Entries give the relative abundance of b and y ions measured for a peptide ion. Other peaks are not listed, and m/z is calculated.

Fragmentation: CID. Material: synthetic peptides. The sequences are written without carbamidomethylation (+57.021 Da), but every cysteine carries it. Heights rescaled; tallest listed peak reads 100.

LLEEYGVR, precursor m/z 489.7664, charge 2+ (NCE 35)
175.119 3 y1
227.175 28 b2
247.640 1 y4^2
274.187 2 y2
312.161 1 y5^2
331.209 11 y3
356.218 6 b3
376.682 2 y6^2
433.224 3 y7^2
485.261 1 b4
494.272 1 y4
623.315 18 y5
648.324 5 b5
705.345 1 b6
752.357 100 y6
804.414 2 b7
865.441 4 y7

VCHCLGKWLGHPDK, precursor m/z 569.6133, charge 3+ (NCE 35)
180.100 1 y3^2
199.086 1 b3^2
248.629 1 y4^2
260.106 9 b2
262.140 1 y2
277.140 1 y5^2
279.102 1 b4^2
335.644 1 b5^2
359.193 15 y3
364.154 1 b6^2
397.165 5 b3
426.722 8 y7^2
428.202 12 b7^2
490.769 2 y8^2
496.251 3 y4
519.280 6 y9^2
521.242 29 b8^2
553.273 26 y5
557.196 3 b4
577.784 6 b9^2
606.294 3 b10^2
655.837 14 y11^2
666.357 15 y6
670.280 6 b5
674.824 32 b11^2
723.350 9 b12^2
724.367 100 y12^2
727.301 7 b6
780.864 32 b13^2
804.382 19 y13^2
852.436 13 y7
855.396 9 b7
980.531 1 y8
1037.553 1 y9
1041.476 1 b8
1150.637 1 y10
1154.560 1 b9
1211.581 1 b10
1348.640 1 b11

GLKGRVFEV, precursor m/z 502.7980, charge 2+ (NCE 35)
171.113 4 b2
178.618 1 b4^2
247.129 3 y2
256.669 1 b5^2
299.208 1 b3
306.203 1 b6^2
325.187 1 y5^2
356.229 2 b4
379.737 8 b7^2
394.197 4 y3
417.745 100 y7^2
444.259 76 b8^2
474.287 5 y8^2
512.330 4 b5
611.399 11 b6
649.367 3 y5
706.388 74 y6
758.467 19 b7
834.483 21 y7
887.510 9 b8

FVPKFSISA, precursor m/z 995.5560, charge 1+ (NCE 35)
377.203 1 y4
472.292 2 b4
524.271 2 y5
619.360 14 b5
652.366 1 y6
706.392 6 b6
749.419 100 y7
819.476 42 b7
848.488 1 y8
906.508 18 b8

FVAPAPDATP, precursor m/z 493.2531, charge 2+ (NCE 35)
217.118 9 y2
247.144 7 b2
288.155 2 y3
318.181 10 b3
403.182 4 y4
415.234 12 b4
486.271 47 b5
500.235 13 y5
583.324 3 b6
668.325 15 y7
698.351 3 b7
739.362 10 y8
769.388 18 b8
838.430 2 y9
870.436 100 b9

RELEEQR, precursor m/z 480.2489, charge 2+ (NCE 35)
175.119 11 y1
281.135 1 y4^2
286.151 17 b2
303.178 88 y2
329.164 2 b5^2
393.193 4 b6^2
399.235 10 b3
402.198 16 y6^2
432.220 20 y3
528.278 29 b4
561.263 7 y4
657.320 100 b5
674.347 16 y5
785.379 17 b6
803.389 13 y6

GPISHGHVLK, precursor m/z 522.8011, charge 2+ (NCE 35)
147.113 3 y1
155.081 10 b2
260.197 52 y2
268.166 8 b3
275.143 2 b6^2
277.176 28 y5^2
345.706 10 y6^2
355.198 20 b4
359.265 27 y3
389.222 30 y7^2
393.206 27 b8^2
445.764 23 y8^2
449.748 91 b9^2
492.257 59 b5
494.290 67 y9^2
496.324 30 y4
549.278 8 b6
553.346 69 y5
686.337 23 b7
690.405 57 y6
777.437 87 y7
785.405 64 b8
890.521 19 y8
898.489 100 b9
987.573 1 y9

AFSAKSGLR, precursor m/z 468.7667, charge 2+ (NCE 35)
175.119 6 y1
216.632 1 y4^2
219.113 18 b2
253.142 1 b5^2
280.679 6 y5^2
288.203 20 y2
306.145 12 b3
316.198 5 y6^2
325.169 1 b7^2
345.224 13 y3
359.714 100 y7^2
377.182 4 b4
432.257 65 y4
433.248 44 y8^2
505.277 3 b5
560.352 40 y5
592.309 5 b6
631.389 30 y6
649.330 1 b7
718.421 74 y7
762.414 5 b8
865.489 1 y8